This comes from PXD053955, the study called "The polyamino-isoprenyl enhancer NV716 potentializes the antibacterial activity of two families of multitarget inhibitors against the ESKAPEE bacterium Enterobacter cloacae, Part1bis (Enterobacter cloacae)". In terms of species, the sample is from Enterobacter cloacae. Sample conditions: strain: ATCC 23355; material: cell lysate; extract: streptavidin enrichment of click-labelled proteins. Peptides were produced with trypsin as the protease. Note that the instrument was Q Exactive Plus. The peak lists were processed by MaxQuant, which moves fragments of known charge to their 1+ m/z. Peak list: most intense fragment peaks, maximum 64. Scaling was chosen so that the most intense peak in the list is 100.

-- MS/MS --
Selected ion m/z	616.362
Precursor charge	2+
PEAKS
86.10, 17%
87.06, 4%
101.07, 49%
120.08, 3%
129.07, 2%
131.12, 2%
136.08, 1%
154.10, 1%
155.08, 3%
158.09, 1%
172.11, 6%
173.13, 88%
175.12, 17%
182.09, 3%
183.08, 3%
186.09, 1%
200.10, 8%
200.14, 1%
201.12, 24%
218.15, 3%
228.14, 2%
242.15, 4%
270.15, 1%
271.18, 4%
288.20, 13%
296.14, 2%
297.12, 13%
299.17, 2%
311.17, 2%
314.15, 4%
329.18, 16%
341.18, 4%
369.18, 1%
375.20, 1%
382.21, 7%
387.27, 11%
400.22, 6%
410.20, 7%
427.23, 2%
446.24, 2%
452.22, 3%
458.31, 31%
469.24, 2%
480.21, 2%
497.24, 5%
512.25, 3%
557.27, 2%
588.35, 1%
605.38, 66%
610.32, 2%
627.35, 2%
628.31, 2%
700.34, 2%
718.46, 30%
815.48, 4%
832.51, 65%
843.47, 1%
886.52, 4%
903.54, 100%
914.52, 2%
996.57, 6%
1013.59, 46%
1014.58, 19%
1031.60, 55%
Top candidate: SLQANLFAVLR
Probability: 99%
Theoretical neutral mass: 1230.7085 Da | Matched intensity: 85% | Cleavages seen: 9 of 10 | Neutral mass: 1230.709 Da
Matched peaks:
175.12 y1
288.20 y2
387.27 y3
458.31 y4
605.38 y5
718.46 y6
832.51 y7
903.54 y8
1031.60 y9
201.12 b2
329.18 b3
400.22 b4
627.35 b6
158.09 y1-NH3
271.18 y2-NH3
588.35 y5-NH3
815.48 y7-NH3
886.52 y8-NH3
1014.58 y9-NH3
311.17 b3-H2O
382.21 b4-H2O
497.24 b5-NH3
610.32 b6-NH3
173.13 a2
172.11 internal QA-CO
186.09 internal AN
200.10 internal QA
200.14 internal NL-CO
228.14 internal NL
242.15 internal LQ
299.17 internal ANL
314.15 internal QAN
375.20 internal NLF
427.23 internal LQAN
446.24 internal ANLF
86.10 immonium L/I
87.06 immonium N
101.07 immonium Q
120.08 immonium F